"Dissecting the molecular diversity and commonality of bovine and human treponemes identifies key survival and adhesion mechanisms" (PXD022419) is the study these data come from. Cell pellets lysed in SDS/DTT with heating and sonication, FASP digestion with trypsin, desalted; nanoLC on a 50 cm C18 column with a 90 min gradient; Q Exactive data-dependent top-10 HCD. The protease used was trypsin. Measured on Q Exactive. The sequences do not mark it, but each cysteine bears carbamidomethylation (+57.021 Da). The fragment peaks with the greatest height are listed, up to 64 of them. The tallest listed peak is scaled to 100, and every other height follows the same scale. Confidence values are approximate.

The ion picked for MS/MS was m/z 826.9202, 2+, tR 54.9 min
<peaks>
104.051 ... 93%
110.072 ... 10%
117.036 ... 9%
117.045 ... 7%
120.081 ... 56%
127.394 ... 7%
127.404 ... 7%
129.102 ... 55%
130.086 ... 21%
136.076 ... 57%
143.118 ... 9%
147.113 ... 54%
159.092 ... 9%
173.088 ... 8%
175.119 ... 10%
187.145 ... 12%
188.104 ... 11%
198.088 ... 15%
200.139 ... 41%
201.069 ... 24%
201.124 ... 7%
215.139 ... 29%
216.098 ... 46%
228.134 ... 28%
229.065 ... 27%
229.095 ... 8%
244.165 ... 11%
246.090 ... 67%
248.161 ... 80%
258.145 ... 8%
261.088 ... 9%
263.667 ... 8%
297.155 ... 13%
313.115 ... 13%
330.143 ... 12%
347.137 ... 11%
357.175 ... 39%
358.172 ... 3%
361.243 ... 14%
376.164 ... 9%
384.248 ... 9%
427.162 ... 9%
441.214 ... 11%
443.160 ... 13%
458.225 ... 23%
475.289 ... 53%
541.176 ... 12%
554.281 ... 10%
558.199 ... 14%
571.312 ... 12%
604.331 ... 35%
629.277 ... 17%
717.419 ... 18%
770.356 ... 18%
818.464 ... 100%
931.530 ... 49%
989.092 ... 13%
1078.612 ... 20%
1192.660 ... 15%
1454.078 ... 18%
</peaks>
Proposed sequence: MNTNNFLTLENITK (confidence 0.99)
Formula: C71H117N19O24S
Error: +1.1 ppm
Intensity explained: 74%
Bond coverage: 12 of 13
Termini: one end was not made by the enzyme
Order not fixed by the main ion series: M1-N2
Ion assignments: 147.113 y(1), 248.161 y(2), 361.243 y(3), 475.289 y(4), 604.331 y(5), 717.419 y(6), 818.464 y(7), 931.530 y(8), 1078.612 y(9), 1192.660 y(10), 246.090 b(2), 347.137 b(3), 129.102 y(1)-H2O, 130.086 y(1)-NH3, 229.065 b(2)-NH3, 558.199 b(5)-NH3, 187.145 int LT-CO, 188.104 int NT-CO, 198.088 int NT-H2O, 200.139 int NI-CO, 215.139 int LT, 216.098 int NT, 228.134 int NI, 229.095 int NN, 330.143 int NTN, 357.175 int LEN, 376.164 int NNF, 458.225 int TLEN, 104.051 imm. M, 120.081 imm. F